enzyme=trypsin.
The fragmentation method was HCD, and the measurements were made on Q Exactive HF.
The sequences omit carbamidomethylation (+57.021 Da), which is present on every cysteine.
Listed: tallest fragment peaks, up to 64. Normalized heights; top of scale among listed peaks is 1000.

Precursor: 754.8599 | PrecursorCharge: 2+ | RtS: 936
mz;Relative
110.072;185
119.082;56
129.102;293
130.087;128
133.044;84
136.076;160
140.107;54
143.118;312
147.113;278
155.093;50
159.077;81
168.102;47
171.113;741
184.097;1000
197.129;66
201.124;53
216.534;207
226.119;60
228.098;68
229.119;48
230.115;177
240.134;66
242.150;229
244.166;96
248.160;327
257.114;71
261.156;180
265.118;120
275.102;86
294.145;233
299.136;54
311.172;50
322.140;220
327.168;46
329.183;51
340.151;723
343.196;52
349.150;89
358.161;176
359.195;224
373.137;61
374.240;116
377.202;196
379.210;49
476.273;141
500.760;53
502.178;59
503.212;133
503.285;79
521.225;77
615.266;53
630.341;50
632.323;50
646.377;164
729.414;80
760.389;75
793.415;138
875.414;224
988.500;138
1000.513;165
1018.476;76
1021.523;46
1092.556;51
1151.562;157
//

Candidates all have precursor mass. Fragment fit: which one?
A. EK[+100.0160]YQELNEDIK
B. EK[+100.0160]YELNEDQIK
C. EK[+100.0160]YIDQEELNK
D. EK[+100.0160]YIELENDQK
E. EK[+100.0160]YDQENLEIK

(C)
b and y ions matched: 5 for A, 7 for B, 11 for C, 6 for D and 5 for E.

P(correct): 99%
Fragment matches: y1 = 147.113, y2 = 261.156, y3 = 374.240, y4 = 503.285, y5 = 632.323, y6 = 760.389, y7 = 875.414, y8 = 988.500, y9 = 1151.562, b2 = 358.161, b3 = 521.225, y1-H2O = 129.102, y1-NH3 = 130.087, b2-H2O = 340.151, b3-H2O = 503.212, internal DQE = 373.137, internal DQEE = 502.178, Imm-Y = 136.076